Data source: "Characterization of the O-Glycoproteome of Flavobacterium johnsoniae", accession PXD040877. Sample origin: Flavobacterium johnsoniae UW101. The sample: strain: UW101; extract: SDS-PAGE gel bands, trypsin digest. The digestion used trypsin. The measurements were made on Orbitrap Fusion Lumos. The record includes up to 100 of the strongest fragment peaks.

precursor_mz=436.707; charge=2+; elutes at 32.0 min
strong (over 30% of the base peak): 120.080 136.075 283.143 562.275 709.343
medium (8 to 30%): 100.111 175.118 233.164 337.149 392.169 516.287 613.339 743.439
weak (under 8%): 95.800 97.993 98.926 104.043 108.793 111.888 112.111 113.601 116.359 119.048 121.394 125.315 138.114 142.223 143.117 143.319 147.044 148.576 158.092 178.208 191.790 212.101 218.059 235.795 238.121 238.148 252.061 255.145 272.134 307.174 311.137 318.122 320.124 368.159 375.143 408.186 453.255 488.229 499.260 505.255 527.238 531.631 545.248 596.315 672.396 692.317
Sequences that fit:
1) YFGLGC(cam)R, 99%
Mods: carbamidomethylation on C6
Monoisotopic mass: 871.4011 Da
Matched intensity: 64%
Cleavages seen: 5 of 6
Source protein: Acyl-CoA reductase (Fjoh_2463, A5FH29)
Organism: Flavobacterium johnsoniae
Precursor neutral mass: 871.399 Da
Order not shown by the fragments: G5-C6
Matched peaks: Imm-Y 136.075; y5 562.275; a2 283.143; Imm-F 120.080; y6 709.343; y1 175.118; y3 392.169; y3-NH3 375.143; y4 505.255; b2 311.137; y5-NH3 545.248; b3 368.159; y2-NH3 318.122; int GC(cam) 218.059; y1-NH3 158.092; y6-NH3 692.317; y4-NH3 488.229